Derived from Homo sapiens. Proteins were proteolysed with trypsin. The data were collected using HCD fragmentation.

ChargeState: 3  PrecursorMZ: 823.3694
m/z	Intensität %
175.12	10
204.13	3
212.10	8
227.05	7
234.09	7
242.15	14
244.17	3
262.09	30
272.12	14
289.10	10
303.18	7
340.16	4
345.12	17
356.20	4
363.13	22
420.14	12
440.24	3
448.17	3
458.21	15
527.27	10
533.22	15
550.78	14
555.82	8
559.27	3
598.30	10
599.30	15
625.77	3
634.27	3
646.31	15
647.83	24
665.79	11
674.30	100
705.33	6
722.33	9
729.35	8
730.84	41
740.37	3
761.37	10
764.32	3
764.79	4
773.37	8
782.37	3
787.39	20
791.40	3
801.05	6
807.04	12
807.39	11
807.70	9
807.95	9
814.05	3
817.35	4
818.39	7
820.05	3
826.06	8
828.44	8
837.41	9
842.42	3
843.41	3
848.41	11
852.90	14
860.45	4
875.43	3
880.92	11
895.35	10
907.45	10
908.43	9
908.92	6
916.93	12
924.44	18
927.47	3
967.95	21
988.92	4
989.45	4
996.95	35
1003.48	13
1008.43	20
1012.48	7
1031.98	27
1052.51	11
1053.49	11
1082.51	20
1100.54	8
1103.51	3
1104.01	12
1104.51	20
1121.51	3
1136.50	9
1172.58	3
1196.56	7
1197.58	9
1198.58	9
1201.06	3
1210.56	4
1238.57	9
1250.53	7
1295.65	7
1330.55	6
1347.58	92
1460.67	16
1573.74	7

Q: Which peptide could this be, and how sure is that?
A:
- TC[Carbamidomethyl]TIC[Carbamidomethyl]QMLLPNQC[Carbamidomethyl]SYASHQR 99%

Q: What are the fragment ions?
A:
ion	m/z
y1	175.12
int(PN)	212.10
a2	234.09
b2	262.09
int(C[Carbamidomethyl]Q)	289.10
y2	303.18
int(PNQ)	340.16
b3-18	345.12
b3	363.13
int(C[Carbamidomethyl]QM)	420.14
y3	440.24
b4-18	458.21
y4	527.27
int(IC[Carbamidomethyl]QM)	533.22
y5	598.30
y10(2+)	625.77
y11-17(2+)	665.79
y11(2+)	674.30
y12-17(2+)	722.33
y12(2+)	730.84
y6	761.37
b6	764.32
y13(2+)	787.39
prec-18(3+)	817.35
y7	848.41
y14(2+)	852.90
b7	895.35
y15-17(2+)	908.43
y15(2+)	916.93
y16(2+)	996.95
b8	1008.43
y17(2+)	1053.49
b9-18	1103.51
y18(2+)	1104.01
b9-17	1104.51
b9	1121.51
y9	1136.50
y10	1250.53
y11-17	1330.55
y11	1347.58
b12	1460.67
y13	1573.74

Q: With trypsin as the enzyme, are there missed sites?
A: Missed sites: 0.